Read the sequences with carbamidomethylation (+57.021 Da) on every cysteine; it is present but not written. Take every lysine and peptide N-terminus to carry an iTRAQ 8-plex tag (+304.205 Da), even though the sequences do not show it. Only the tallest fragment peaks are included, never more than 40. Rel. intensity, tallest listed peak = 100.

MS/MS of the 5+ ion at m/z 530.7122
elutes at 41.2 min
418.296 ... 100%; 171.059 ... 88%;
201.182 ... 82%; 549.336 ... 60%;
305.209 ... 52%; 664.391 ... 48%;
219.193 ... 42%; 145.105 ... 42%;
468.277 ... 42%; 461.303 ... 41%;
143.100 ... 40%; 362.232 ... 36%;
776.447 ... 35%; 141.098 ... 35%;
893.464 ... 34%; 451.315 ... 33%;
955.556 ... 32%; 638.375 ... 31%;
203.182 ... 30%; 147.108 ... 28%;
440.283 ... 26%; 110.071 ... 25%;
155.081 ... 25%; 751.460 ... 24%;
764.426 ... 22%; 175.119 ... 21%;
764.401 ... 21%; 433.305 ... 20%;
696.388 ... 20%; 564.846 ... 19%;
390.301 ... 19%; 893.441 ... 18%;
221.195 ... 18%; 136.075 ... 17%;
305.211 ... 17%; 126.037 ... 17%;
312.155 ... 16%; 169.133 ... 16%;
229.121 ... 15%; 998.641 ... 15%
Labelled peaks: y1 +R at 175.119 | y5 at 638.375 | y6 +I at 751.460 | y8 +GF at 955.556 | b1 +Y at 468.277 | b3 +ID at 696.388 | b4 2+ +K at 564.846 | a1 at 440.283 | H immonium at 110.071 | Y immonium at 136.075 | intact tag at 305.211
Leading candidate: YIDKVEIAGPGFINVHLR - 0.90
Modified residues: only the fixed ones; Chemical formula: C109[13C]14H197N31[15N]2O31; Calculated monoisotopic mass: 2648.5264 Da; Precursor mass error: -0.7 ppm; Backbone bonds with an ion: 7 of 17; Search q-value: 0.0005; Source protein: Arginine--tRNA ligase, cytoplasmic (Rars1, Q9D0I9); Precursor neutral mass: 2648.525 Da

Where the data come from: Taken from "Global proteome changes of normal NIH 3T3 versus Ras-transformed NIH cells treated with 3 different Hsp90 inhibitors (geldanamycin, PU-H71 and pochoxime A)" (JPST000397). Material from Mus musculus was analysed. Sample details: material: cultured fibroblast cells; time: 24 h treatment; medium: DMEM with 10% fetal bovine serum; mixed in run: normal NIH-3T3 and Ras-transformed NIH-3T3 cells treated with vehicle (DMSO), geldanamycin, PU-H71 or pochoxime A. Protease used: trypsin. The measurements were made on TripleTOF 5600.